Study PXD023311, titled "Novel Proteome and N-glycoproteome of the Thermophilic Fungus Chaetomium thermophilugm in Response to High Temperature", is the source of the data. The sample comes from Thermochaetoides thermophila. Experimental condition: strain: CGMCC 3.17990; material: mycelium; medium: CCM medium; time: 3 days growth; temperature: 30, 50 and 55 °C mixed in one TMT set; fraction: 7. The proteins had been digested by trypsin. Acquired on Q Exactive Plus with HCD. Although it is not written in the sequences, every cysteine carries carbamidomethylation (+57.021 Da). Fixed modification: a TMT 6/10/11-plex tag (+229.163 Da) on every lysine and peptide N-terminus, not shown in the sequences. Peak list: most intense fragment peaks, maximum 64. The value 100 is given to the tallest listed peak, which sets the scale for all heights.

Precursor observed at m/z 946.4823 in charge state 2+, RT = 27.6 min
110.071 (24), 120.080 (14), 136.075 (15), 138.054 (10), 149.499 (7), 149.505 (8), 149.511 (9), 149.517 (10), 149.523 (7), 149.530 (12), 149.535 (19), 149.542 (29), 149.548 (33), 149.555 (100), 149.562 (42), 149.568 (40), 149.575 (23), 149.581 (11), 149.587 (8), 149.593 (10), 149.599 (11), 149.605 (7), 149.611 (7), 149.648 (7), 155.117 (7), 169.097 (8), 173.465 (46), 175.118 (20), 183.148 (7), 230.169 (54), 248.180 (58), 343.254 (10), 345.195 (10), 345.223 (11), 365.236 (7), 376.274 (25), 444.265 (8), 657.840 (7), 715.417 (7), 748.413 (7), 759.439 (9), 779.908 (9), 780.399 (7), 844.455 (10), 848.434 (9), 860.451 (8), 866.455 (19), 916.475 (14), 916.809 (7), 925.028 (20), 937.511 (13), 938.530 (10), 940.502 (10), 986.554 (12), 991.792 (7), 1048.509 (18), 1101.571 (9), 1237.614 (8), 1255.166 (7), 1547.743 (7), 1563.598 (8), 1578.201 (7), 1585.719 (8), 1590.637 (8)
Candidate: DVLATDGAESMLDVAR
ID confidence: 90%
PTMs: only the fixed ones; Theoretical neutral mass: 1890.9560 Da; Mass error: -3.1 ppm; Intensity explained: 15%; Taxon: Chaetomium thermophilum; Observed mass: 1890.950 Da
Fragment ions:
175.118,y1
230.169,tag ion
345.195,b1
345.223,y3
444.265,b2
844.455,b6
1048.509,y10
1101.571,b9
1547.743,b13